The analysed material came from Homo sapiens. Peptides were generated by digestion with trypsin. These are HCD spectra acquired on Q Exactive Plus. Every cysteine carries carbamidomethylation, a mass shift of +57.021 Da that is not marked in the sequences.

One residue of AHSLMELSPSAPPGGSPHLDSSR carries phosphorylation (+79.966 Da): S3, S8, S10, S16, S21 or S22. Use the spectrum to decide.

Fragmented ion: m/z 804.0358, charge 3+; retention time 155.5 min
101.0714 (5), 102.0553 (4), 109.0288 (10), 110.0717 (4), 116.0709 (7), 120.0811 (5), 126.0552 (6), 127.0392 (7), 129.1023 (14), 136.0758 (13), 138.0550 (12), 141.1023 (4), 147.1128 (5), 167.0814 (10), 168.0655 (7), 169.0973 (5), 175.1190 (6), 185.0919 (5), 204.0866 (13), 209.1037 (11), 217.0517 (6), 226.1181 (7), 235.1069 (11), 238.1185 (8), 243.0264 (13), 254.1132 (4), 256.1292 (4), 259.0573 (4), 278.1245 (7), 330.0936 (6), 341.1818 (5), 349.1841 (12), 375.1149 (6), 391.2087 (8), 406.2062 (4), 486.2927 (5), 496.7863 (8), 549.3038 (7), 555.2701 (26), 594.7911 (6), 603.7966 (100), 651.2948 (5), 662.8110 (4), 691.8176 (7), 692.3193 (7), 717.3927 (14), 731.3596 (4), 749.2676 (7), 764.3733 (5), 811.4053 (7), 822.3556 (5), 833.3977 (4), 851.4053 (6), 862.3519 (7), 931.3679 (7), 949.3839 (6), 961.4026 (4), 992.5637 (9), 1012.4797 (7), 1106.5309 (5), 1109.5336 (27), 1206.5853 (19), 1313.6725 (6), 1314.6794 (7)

The modification must be on S3, not on S8, to fit b6 at 749.2676 and b7 at 862.3519. Ion(s) b6 at 749.2676, b7 at 862.3519 and b8 at 949.3839: match for S3, no match for S10. Looking at y11++ at 555.2701, y12++ at 603.7966 and y11 at 1109.5336, the match is with S3, not with S16. The modification is on S3: AHS[Phospho]LMELSPSAPPGGSPHLDSSR.

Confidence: 0.99
Fragment annotation: Imm-E at 102.0553; Imm-H at 110.0717; AP-CO internal at 141.1023; SP-H2O internal at 167.0814; AP internal at 169.0973; y1 at 175.1190; SP internal at 185.0919; b2 at 209.1037; PSA-H2O internal at 238.1185; PSA internal at 256.1292; b3-H3PO4 at 278.1245; y3 at 349.1841; b4-H3PO4 at 391.2087; y7++ at 406.2062; y11++ at 555.2701; y12-H2O++ at 594.7911; y12++ at 603.7966; y15++ at 731.3596; b6 at 749.2676; b7-H3PO4 at 764.3733; y7 at 811.4053; b8-H3PO4 at 851.4053; b7 at 862.3519; b8-H2O at 931.3679; b8 at 949.3839; y10 at 1012.4797; b11-H3PO4 at 1106.5309; y11 at 1109.5336; y12 at 1206.5853